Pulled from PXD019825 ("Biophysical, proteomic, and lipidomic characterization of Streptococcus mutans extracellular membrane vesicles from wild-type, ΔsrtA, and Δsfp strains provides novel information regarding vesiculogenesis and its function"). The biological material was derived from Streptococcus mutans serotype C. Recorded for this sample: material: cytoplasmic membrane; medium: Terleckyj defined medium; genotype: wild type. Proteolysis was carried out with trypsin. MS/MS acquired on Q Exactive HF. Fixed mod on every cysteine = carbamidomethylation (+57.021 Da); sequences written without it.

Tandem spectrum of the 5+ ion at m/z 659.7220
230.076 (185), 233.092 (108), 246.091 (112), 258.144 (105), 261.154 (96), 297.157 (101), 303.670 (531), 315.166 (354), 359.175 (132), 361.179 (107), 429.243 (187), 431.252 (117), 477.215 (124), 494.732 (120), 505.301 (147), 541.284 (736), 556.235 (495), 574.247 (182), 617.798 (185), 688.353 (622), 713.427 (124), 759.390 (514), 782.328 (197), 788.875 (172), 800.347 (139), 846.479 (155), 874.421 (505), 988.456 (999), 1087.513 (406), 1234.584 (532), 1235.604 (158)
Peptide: ESKNDPELGKYWASLGDGIFVNDAFGTAHR
Chance of being right: 90%
Other contenders: none found
Modifications: none
Theoretical neutral mass: 3293.5742 Da
Error: -0.2 ppm
Intensity explained: 72%
Bonds covered: 10 of 29
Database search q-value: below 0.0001
Species: Streptococcus mutans
Peak assignments: 988.46: y9, 541.28: y5, 688.35: y6, 1234.58: y11, 759.39: y7, 874.42: y8, 556.24: b5-H2O, 1087.51: y10, 782.33: b7-H2O, 617.80: y11++, 230.08: int ND, 574.25: b5, 788.88: y15++, 800.35: b7, 477.22: b9-NH3++, 494.73: y9++, 258.14: int SLG